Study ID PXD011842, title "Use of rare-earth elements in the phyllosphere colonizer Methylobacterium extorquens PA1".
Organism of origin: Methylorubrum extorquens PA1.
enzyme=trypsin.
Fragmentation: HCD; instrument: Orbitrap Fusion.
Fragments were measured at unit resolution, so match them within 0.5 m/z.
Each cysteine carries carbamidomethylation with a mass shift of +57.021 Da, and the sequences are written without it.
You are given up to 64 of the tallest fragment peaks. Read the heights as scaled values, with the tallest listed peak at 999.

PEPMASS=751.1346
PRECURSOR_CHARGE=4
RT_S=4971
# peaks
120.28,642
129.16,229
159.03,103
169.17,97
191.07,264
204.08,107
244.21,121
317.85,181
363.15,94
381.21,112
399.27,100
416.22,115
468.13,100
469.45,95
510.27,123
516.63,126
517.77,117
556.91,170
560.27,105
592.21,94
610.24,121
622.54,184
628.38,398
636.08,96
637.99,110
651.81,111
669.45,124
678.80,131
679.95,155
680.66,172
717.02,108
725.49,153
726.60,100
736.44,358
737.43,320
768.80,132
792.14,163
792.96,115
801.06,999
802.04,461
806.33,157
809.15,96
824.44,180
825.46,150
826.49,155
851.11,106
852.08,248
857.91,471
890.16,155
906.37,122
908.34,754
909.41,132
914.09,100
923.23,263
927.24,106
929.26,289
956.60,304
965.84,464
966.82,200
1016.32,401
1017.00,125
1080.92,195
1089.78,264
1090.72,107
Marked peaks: y2+ = 244.21, y7+ = 669.45, y11++ = 556.91, y12++ = 622.54, y13++ = 679.95, y14++ = 736.44, y15++ = 801.06, y16++ = 857.91, y17++ = 908.34, y18++ = 965.84, y19++ = 1016.32, y20++ = 1089.78, b4+ = 416.22, b6+ = 628.38, b7+ = 725.49, b7++ = 363.15, b8+ = 824.44, y1-H2O+ = 129.16, y18-H2O++ = 956.60, b4-NH3+ = 399.27, b6-H2O+ = 610.24, b8-H2O+ = 806.33, a2+ = 159.03, F immonium = 120.28
Plausible peptides:
  DAKTPDPVFTDTLELDMSTVRPSLAGPK - 0.99
Modified residues: none
Chemical formula: C131H213N33O45S
Mass error: -0.7 ppm
Share of listed intensity explained: 54%
Neutral mass: 3000.509 Da
Residues the ladder does not order: D1-T4, P5-D6, S18-R21, P22-G26, P27-K28